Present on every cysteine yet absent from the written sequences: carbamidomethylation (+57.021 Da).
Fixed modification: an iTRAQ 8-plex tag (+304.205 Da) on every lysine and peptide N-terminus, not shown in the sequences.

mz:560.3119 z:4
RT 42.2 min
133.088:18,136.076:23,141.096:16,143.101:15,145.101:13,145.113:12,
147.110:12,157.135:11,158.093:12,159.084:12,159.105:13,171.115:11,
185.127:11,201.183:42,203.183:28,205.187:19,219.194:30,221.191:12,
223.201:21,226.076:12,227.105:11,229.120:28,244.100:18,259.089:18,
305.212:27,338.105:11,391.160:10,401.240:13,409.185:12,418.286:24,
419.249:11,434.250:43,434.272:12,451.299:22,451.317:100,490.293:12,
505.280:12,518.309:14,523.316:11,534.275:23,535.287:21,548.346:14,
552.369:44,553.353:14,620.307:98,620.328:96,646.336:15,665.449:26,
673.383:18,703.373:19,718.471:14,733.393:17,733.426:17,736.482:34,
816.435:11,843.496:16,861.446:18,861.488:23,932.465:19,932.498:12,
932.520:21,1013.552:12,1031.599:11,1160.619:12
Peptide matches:
- EADIQAVENEVALTK (confidence 99%)
Mods: only the fixed ones
Elemental formula: C83[13C]14H164N24[15N]2O33
Calculated monoisotopic mass: 2237.2365 Da
Matched intensity: 35%
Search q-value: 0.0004
Protein match: non-specific serine/threonine protein kinase (SLK, A0ABI7VZE5)
Observed mass: 2237.218 Da
Order taken from the database: A2-D3, V7-E8, N9-E10
Matched peaks: 451.32 [y1] | 620.33 [b3] | 552.37 [y2] | 434.25 [b1] | 736.48 [y4] | 305.21 [intact tag] | 665.45 [y3] | 418.29 [y5++] | 861.45 [b5] | 733.39 [b4] | 718.47 [y4-H2O] | 1013.55 [b7-H2O] | 1160.62 [b8] | 932.50 [b6]

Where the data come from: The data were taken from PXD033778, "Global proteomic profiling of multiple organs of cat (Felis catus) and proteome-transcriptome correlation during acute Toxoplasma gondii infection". The sample was prepared from Felis catus. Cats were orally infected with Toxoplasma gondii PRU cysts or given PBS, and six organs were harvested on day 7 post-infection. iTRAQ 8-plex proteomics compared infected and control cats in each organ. The sample: time: 7 days post-infection. The digesting enzyme was trypsin. Measured on TripleTOF 5600.